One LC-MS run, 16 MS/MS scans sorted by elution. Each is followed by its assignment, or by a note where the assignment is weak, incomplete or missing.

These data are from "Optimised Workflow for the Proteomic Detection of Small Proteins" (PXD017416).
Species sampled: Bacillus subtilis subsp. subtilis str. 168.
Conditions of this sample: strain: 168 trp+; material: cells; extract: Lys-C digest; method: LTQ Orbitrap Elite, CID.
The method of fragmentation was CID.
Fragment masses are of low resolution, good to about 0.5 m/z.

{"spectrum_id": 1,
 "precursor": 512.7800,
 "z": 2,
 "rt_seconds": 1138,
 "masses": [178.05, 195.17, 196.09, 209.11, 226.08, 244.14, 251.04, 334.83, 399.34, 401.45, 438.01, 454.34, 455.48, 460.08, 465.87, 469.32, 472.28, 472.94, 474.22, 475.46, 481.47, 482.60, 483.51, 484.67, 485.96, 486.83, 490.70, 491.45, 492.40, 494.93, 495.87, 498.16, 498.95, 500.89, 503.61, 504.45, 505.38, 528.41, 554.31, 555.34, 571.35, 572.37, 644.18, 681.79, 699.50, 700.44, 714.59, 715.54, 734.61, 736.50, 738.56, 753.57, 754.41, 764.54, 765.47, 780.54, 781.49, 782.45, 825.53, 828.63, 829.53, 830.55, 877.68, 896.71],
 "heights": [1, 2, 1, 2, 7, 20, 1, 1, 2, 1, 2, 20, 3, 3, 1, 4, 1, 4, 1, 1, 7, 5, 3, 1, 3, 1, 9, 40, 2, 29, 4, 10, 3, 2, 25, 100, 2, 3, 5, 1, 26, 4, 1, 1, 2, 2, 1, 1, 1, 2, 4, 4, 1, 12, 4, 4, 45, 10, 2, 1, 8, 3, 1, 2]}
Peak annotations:
244.14 → y2
454.34 → y4
571.35 → b4
781.49 → b6
226.08 → y2-H2O
554.31 → b4-NH3
764.54 → b6-NH3
503.61 → parent-H2O^2
455.48 → y4+i
555.34 → b4-NH3+i
572.37 → b4+i
765.47 → b6-NH3+i
782.45 → b6+i
Rank 1: (carb)-RNQEPLPK
ID confidence: 0.30

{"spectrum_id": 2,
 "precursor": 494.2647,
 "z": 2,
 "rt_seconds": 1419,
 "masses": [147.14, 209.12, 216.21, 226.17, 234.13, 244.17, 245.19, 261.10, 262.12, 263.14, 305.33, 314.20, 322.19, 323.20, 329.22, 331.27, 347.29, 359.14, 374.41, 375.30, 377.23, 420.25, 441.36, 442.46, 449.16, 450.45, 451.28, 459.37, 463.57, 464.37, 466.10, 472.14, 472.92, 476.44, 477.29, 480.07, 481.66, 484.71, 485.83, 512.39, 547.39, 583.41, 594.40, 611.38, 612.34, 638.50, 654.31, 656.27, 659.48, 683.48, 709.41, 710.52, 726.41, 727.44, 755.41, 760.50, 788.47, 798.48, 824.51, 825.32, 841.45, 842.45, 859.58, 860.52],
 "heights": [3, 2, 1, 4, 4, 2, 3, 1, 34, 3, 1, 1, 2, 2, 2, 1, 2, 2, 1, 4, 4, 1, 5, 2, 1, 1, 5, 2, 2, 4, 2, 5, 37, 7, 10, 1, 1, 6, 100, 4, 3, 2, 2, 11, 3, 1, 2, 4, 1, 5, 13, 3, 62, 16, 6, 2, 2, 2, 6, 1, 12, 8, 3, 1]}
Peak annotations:
147.14 → y1
262.12 → y2
377.23 → y3
547.39 → y5
788.47 → y7
441.36 → b3
512.39 → b4
611.38 → b5
726.41 → b6
841.45 → b7
244.17 → y2-H2O
245.19 → y2-NH3
709.41 → b6-NH3
824.51 → b7-NH3
583.41 → a5
442.46 → b3+i
612.34 → b5+i
710.52 → b6-NH3+i
727.44 → b6+i
825.32 → b7-NH3+i
842.45 → b7+i
Rank 1: (carb)-RIQAVDDK
ID confidence: 0.85
Bond coverage: 6 of 7

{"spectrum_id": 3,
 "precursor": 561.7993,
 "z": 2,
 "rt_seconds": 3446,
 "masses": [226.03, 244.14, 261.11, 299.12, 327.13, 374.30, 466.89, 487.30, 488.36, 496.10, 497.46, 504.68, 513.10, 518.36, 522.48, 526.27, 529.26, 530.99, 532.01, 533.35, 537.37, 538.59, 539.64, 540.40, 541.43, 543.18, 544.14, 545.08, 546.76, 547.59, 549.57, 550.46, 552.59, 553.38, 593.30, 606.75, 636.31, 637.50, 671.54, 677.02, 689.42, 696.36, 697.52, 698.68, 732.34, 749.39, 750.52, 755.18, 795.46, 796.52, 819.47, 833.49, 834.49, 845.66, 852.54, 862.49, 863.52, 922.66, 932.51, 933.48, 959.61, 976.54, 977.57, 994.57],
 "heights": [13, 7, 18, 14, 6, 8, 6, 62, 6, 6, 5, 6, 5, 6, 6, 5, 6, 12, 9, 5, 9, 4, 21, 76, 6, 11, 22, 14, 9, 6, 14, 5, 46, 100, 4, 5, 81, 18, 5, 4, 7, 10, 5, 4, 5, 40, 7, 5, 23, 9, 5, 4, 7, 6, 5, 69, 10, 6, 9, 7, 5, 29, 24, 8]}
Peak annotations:
261.11 → y2
374.30 → y3
487.30 → y4
689.42 → y6
852.54 → y7
636.31 → b5
749.39 → b6
862.49 → b7
976.54 → b8
732.34 → b6-NH3
552.59 → parent-H2O^2
488.36 → y4+i
637.50 → b5+i
750.52 → b6+i
863.52 → b7+i
Rank 1: (carb)-ARYSDILNK
ID confidence: 0.75

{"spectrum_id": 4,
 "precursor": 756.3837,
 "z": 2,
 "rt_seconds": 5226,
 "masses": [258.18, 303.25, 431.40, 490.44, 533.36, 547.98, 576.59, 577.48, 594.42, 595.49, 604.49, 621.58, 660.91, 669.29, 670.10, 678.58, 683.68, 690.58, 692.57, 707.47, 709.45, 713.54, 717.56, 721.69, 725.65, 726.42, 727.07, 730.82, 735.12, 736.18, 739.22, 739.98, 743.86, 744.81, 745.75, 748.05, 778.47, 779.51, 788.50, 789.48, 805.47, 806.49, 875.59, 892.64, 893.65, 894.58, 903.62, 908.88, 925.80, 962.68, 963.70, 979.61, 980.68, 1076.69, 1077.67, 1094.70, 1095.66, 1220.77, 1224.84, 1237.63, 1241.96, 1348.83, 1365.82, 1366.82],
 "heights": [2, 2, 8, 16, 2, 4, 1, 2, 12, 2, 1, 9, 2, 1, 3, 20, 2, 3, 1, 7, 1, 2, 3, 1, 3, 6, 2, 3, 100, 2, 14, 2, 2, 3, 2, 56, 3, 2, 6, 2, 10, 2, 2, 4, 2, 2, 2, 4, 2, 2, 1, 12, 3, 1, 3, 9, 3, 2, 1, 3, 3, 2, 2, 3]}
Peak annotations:
431.40 → y3
594.42 → y4
707.47 → y5
778.47 → y6
892.64 → y7
979.61 → y8
490.44 → y8^2
1094.70 → y9
547.98 → y9^2
621.58 → y10^2
678.58 → y11^2
805.47 → b7
1237.63 → b10
1365.82 → b11
690.58 → y5-NH3
875.59 → y7-NH3
962.68 → y8-NH3
1077.67 → y9-NH3
788.50 → b7-NH3
595.49 → y4+i
789.48 → b7-NH3+i
806.49 → b7+i
893.65 → y7+i
963.70 → y8-NH3+i
980.68 → y8+i
1095.66 → y9+i
Rank 1: (carb)-LNFDSNALYRQK
ID confidence: 0.90
Bond coverage: 11 of 11

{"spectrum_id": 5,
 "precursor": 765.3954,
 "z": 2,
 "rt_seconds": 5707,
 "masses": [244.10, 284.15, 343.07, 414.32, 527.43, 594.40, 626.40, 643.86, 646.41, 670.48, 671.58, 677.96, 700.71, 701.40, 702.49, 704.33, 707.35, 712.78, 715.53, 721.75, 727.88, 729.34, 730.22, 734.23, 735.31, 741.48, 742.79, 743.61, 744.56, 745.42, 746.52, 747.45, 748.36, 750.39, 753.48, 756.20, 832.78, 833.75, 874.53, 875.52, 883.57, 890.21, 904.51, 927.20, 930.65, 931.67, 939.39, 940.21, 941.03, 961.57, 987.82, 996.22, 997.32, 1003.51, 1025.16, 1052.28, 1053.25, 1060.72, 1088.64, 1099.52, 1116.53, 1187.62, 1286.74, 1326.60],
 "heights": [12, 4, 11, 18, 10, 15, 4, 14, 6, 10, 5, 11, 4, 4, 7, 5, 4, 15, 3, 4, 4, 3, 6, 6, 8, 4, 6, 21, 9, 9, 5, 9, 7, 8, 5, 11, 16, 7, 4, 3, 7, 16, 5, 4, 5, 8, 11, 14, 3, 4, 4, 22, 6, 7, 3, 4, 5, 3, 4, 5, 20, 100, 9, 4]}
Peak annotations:
414.32 → y4
527.43 → y5
626.40 → y6
1187.62 → y11
594.40 → y11^2
1286.74 → y12
643.86 → y12^2
244.10 → b2
343.07 → b3
1003.51 → b9
1116.53 → b10
1326.60 → b12
1099.52 → b10-NH3
756.20 → parent-H2O^2
Rank 1: (cam)-GEVPADDYVLPIGK
ID confidence: 0.70

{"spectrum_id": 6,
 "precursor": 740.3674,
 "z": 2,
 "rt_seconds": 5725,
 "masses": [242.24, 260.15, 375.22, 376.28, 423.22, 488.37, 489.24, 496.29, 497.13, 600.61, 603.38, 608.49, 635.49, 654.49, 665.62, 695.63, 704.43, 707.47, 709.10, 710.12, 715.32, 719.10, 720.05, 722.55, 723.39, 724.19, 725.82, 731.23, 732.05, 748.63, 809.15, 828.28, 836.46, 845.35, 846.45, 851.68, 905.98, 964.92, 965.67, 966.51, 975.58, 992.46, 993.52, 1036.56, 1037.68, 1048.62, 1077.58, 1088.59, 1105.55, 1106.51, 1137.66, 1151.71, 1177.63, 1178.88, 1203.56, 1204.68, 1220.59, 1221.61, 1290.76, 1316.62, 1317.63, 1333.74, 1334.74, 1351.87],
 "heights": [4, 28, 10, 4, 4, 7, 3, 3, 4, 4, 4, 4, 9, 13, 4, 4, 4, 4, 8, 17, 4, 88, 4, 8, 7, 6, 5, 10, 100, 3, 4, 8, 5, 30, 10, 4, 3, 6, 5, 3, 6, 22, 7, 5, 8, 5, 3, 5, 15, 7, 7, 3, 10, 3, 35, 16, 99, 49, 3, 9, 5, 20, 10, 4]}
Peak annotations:
260.15 → y2
375.22 → y3
488.37 → y4
635.49 → y5
748.63 → y6
1037.68 → y8
1151.71 → y9
654.49 → y10^2
603.38 → b4
845.35 → b6
992.46 → b7
1105.55 → b8
1220.59 → b9
1333.74 → b10
242.24 → y2-H2O
1290.76 → y10-NH3
715.32 → b5-NH3
828.28 → b6-NH3
975.58 → b7-NH3
1088.59 → b8-NH3
1203.56 → b9-NH3
1316.62 → b10-NH3
1077.58 → a8
731.23 → parent-H2O^2
846.45 → b6+i
993.52 → b7+i
1106.51 → b8+i
1204.68 → b9-NH3+i
1221.61 → b9+i
1317.63 → b10-NH3+i
1334.74 → b10+i
Rank 1: (carb)-ERNC(cam)ELFLDLK
ID confidence: 0.85
Bond coverage: 10 of 10

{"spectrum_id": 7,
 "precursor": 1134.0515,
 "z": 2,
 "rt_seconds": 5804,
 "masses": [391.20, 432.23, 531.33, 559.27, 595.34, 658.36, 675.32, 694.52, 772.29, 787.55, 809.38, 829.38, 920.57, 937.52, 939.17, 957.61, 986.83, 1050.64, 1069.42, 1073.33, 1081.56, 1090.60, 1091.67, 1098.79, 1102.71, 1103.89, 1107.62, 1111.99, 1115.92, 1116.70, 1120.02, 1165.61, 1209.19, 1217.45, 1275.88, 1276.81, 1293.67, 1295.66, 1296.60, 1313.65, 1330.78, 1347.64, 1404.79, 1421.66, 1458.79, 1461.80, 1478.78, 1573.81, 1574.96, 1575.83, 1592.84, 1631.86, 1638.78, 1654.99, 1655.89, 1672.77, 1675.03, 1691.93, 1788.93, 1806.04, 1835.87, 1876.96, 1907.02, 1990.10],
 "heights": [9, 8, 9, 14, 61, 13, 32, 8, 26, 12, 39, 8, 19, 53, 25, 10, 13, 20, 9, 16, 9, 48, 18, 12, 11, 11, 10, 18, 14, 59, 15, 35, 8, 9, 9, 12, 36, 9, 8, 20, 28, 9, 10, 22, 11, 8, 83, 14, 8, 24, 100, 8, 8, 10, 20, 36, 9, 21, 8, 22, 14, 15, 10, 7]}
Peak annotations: -
Rank 1: unidentified

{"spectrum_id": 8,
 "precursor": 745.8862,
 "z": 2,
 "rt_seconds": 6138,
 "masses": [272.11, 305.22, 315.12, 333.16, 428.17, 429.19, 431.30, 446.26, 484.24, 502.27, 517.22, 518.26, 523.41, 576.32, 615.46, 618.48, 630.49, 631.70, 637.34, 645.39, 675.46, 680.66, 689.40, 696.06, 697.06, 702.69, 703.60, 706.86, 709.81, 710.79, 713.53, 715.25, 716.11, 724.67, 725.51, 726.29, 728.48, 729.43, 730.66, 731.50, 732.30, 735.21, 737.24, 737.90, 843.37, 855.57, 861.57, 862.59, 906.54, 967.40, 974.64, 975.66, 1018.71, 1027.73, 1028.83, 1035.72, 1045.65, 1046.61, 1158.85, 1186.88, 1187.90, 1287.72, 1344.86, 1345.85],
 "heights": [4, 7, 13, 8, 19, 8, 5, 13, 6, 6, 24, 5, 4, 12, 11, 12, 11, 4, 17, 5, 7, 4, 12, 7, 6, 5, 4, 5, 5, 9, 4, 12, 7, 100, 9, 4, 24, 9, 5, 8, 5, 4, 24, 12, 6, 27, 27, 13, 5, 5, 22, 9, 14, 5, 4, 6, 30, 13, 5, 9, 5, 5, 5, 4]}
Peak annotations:
576.32 → y5
675.46 → y6
861.57 → y8
431.30 → y8^2
974.64 → y9
1045.65 → y10
523.41 → y10^2
696.06 → y13^2
333.16 → b3
446.26 → b4
517.22 → b5
630.49 → b6
1186.88 → b11
1287.72 → b12
1344.86 → b13
728.48 → y7-H2O
843.37 → y8-H2O
1027.73 → y10-H2O
315.12 → b3-H2O
428.17 → b4-H2O
737.24 → parent-H2O^2
518.26 → b5+i
729.43 → y7-H2O+i
862.59 → y8+i
975.66 → y9+i
1046.61 → y10+i
1187.90 → b11+i
1345.85 → b13+i
Rank 1: (carb)-GMTLAIDAVRDTGK
ID confidence: 0.90
Bond coverage: 10 of 13

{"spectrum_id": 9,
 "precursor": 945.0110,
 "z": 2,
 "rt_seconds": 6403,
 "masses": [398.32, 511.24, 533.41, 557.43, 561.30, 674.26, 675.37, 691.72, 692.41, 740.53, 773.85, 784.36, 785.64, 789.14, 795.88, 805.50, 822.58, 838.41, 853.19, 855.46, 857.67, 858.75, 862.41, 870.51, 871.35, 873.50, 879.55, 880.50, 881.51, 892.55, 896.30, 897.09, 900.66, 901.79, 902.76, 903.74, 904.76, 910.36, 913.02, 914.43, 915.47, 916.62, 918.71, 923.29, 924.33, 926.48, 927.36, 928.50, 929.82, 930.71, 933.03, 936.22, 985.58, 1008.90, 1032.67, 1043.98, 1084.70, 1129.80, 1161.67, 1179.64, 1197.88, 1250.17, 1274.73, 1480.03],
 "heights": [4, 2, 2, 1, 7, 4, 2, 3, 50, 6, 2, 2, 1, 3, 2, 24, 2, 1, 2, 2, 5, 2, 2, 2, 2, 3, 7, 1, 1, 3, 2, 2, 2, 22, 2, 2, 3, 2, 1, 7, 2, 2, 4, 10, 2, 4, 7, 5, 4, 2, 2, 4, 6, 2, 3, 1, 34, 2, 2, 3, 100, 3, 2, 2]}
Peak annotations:
692.41 → y6
805.50 → y7
1032.67 → y9
857.67 → b7
985.58 → b8
1084.70 → b9
1197.88 → b10
740.53 → b13^2
879.55 → b15^2
936.22 → parent-H2O^2
858.75 → b7+i
Rank 1: (cam)-LLTTRSQQVLPNADYL
ID confidence: 0.35

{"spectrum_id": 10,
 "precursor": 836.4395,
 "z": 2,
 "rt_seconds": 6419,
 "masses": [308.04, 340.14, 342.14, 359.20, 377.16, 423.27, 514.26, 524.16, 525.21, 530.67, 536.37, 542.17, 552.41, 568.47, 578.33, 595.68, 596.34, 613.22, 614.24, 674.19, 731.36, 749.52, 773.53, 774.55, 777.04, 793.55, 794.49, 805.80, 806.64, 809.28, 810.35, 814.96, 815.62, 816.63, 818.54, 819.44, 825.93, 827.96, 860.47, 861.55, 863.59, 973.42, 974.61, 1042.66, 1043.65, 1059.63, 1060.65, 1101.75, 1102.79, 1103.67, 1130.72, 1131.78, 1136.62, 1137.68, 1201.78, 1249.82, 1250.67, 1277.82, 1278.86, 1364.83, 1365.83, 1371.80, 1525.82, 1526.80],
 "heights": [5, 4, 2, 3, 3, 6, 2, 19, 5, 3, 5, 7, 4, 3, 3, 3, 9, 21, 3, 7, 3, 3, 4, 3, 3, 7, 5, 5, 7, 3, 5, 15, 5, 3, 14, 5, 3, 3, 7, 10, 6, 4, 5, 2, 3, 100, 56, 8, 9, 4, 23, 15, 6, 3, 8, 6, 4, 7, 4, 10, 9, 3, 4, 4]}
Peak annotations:
423.27 → y3
536.37 → y4
749.52 → y6
863.59 → y7
1059.63 → y9
1130.72 → y10
1277.82 → y11
1364.83 → y12
308.04 → b2
542.17 → b4
613.22 → b5
1136.62 → b10
1249.82 → b11
1525.82 → b13
1042.66 → y9-NH3
377.16 → b3-H2O
524.16 → b4-H2O
596.34 → b5-NH3
514.26 → a4
614.24 → b5+i
1060.65 → y9+i
1131.78 → y10+i
1137.68 → b10+i
1250.67 → b11+i
1278.86 → y11+i
1365.83 → y12+i
1526.80 → b13+i
Rank 1: (cam)-YSSFAPVNNVIYIK
ID confidence: 0.70

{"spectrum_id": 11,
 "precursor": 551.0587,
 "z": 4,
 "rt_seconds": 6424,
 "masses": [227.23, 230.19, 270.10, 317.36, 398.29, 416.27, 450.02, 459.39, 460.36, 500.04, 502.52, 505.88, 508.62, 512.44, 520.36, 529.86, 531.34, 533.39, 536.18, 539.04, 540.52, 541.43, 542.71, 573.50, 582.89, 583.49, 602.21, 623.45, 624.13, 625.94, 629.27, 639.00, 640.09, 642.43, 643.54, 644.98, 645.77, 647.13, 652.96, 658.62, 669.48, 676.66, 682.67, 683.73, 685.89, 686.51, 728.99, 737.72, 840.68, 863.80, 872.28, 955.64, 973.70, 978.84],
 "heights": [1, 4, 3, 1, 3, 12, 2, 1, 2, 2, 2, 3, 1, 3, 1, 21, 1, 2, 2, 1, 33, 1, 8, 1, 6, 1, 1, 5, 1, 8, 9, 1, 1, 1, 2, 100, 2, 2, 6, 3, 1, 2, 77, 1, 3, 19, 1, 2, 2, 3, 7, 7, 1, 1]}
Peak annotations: -
Rank 1: none found

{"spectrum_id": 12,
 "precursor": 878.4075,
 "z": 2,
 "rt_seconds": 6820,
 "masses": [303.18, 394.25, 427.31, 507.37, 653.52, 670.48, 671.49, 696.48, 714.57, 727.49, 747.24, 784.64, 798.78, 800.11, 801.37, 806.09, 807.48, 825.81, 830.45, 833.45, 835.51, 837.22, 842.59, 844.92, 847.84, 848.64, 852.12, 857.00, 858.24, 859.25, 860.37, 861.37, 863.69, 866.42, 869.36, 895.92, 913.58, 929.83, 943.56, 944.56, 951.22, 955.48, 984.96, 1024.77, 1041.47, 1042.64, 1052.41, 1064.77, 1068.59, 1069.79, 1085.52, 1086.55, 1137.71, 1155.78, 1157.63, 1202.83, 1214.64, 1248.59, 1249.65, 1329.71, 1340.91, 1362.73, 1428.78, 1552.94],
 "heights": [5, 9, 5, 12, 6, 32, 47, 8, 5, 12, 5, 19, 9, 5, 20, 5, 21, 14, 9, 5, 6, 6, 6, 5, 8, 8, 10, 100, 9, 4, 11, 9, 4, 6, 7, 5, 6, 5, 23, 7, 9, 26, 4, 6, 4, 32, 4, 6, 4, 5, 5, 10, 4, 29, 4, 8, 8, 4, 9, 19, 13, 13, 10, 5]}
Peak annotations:
394.25 → y3
507.37 → y4
670.48 → y5
801.37 → y6
1042.64 → y8
1157.63 → y9
1214.64 → y10
1329.71 → y11
1428.78 → y12
427.31 → b4
842.59 → b8
955.48 → b9
1086.55 → b10
1249.65 → b11
1362.73 → b12
653.52 → y5-NH3
696.48 → b7-H2O
1068.59 → b10-H2O
Rank 1: (carb)-GNIVDGDQIMYIC(cam)SK
ID confidence: 0.85
Bond coverage: 10 of 14

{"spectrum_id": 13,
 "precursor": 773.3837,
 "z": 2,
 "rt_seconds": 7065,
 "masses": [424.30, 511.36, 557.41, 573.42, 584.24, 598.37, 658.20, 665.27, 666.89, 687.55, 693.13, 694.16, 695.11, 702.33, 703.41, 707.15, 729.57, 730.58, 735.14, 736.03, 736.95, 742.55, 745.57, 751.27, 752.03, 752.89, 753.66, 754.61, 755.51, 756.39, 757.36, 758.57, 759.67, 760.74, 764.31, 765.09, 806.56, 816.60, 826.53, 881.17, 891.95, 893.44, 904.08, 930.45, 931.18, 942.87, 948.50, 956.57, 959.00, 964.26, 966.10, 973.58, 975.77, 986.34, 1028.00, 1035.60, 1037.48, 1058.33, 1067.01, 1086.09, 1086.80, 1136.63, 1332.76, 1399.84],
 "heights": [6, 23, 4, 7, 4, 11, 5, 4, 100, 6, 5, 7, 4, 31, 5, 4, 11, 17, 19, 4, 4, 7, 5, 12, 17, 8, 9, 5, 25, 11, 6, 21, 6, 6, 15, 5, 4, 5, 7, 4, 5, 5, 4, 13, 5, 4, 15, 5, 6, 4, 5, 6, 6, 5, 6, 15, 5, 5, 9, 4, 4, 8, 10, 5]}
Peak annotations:
424.30 → y3
511.36 → y4
598.37 → y5
826.53 → y7
973.58 → y8
1136.63 → y9
1332.76 → y11
666.89 → y11^2
702.33 → y12^2
573.42 → b5
948.50 → b8
1035.60 → b9
1399.84 → b12
956.57 → y8-NH3
764.31 → parent-H2O^2
Rank 1: (carb)-VAPVYFEVSSNYK
ID confidence: 0.85
Bond coverage: 9 of 12

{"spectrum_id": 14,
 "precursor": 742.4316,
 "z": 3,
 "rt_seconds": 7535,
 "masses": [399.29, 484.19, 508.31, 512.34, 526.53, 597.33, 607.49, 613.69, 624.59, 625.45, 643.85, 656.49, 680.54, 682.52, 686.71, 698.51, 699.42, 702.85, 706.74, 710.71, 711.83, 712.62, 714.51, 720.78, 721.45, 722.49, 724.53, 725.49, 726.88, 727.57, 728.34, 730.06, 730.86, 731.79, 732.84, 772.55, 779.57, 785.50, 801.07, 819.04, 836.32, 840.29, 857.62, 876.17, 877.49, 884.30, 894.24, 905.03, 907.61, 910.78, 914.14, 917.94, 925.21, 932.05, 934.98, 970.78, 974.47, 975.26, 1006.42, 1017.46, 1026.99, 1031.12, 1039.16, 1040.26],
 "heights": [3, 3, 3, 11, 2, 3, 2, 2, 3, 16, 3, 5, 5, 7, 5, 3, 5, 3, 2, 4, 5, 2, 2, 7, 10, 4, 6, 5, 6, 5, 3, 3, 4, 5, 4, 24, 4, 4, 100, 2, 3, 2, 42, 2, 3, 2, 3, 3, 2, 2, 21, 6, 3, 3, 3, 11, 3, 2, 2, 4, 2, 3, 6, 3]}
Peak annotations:
656.49 → y5
772.55 → y12^2
801.07 → y13^2
857.62 → y14^2
914.14 → y15^2
970.78 → y16^2
399.29 → b4
512.34 → b5
625.45 → b6
682.52 → b7
779.57 → b8
907.61 → b9
Rank 1: ADVLLLGPQVRYMLPQLK(carb)K
ID confidence: 0.60
Runners-up: ADVLLLGPQVRYMLPQLKK(carb) [0.05]
Same sequence; the site is what is uncertain.

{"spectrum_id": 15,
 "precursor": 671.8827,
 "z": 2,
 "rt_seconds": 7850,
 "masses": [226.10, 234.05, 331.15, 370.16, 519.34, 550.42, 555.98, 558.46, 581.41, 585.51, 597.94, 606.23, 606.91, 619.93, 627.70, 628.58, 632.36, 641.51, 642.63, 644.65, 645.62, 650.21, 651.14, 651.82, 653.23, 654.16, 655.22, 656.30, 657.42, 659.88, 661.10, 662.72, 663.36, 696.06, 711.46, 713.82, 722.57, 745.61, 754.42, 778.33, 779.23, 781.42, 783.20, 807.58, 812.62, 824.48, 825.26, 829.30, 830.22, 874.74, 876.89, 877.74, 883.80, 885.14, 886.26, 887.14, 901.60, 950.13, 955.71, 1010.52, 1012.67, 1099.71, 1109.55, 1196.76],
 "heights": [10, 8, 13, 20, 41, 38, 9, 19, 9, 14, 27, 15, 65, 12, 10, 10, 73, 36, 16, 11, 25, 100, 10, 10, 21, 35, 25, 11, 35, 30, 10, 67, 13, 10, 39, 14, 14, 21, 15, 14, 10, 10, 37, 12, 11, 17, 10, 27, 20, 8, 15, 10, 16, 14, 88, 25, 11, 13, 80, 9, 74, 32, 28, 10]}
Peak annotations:
234.05 → y2
519.34 → y5
632.36 → y6
745.61 → y7
955.71 → y9
1012.67 → y10
1099.71 → y11
550.42 → y11^2
606.91 → y12^2
331.15 → b3
711.46 → b7
824.48 → b8
1010.52 → b10
1109.55 → b11
1196.76 → b12
226.10 → b2-H2O
370.16 → b4-H2O
662.72 → parent-H2O^2
Rank 1: (carb)-SLSGPLILDAVSK
ID confidence: 0.80

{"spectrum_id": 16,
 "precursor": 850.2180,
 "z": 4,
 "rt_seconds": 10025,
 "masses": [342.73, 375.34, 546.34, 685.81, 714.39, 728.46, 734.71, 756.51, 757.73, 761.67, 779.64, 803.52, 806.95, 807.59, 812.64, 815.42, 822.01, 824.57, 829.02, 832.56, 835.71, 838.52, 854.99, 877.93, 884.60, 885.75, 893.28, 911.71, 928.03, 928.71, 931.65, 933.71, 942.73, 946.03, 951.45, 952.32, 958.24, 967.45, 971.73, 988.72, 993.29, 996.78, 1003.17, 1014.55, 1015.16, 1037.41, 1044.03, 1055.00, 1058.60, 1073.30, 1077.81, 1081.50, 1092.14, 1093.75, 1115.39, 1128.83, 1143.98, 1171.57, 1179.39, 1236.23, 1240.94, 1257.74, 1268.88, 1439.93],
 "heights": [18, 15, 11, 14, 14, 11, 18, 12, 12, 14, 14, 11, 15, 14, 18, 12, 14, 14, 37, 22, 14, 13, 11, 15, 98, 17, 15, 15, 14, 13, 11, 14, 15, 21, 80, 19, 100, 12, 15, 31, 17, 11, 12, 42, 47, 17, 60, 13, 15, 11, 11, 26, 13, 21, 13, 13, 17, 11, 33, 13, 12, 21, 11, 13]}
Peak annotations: -
Rank 1: no peptide assigned